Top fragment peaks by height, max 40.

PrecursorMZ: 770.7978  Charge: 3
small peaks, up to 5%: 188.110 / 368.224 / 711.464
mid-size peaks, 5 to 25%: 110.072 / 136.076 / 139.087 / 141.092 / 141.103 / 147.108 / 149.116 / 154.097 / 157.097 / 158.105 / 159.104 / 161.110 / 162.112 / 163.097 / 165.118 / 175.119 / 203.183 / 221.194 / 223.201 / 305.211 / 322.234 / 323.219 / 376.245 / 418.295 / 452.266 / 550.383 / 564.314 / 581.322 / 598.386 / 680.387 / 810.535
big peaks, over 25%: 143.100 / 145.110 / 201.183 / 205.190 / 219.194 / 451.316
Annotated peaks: 451.32 [y1 +K[+304.2054]], 598.39 [y2 +F], 711.46 [y3 +L], 810.54 [y4 +V], 581.32 [b2 +[+304.2054]-FE], 680.39 [b3 +V], 305.21 [tag ion]
Rank 1: [+304.2054]-FEVSK[+304.2054]DSVVLFK[+304.2054], probable
Modified residues: an iTRAQ 8-plex tag on the N-terminus, an iTRAQ 8-plex tag on K5 and an iTRAQ 8-plex tag on K12
Formula: C87[13C]21H176N23[15N]3O28
Monoisotopic mass: 2309.3763 Da
Precursor error: -2.0 ppm
Intensity explained: 14%
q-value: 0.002
Neutral mass: 2309.372 Da
Residues whose order the peaks leave open: F1-E2, S4-V8

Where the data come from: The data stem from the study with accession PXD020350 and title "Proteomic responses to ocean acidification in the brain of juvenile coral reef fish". Material from Acanthochromis polyacanthus was analysed. The study examines how elevated CO2 (short-term, long-term developmental and inter-generational exposure) affects the brain proteome of 5-week-old juvenile spiny damselfish whose parents were either behaviourally sensitive or tolerant to elevated CO2. Pools of three brains per treatment and parental phenotype were labelled with iTRAQ 8-plex, giving two experiments (two family lines) each mixing four CO2 treatments for two parental phenotypes. The sample: material: whole brain; time: juvenile, 5 weeks old; extract: protein, tryptic peptides, SCX fractionated; mixed channels: control and elevated CO2 (short-term, long-term, inter-generational) for sensitive and tolerant parental phenotypes. Enzymatic digestion was performed using trypsin. The instrument in this experiment was Q Exactive HF.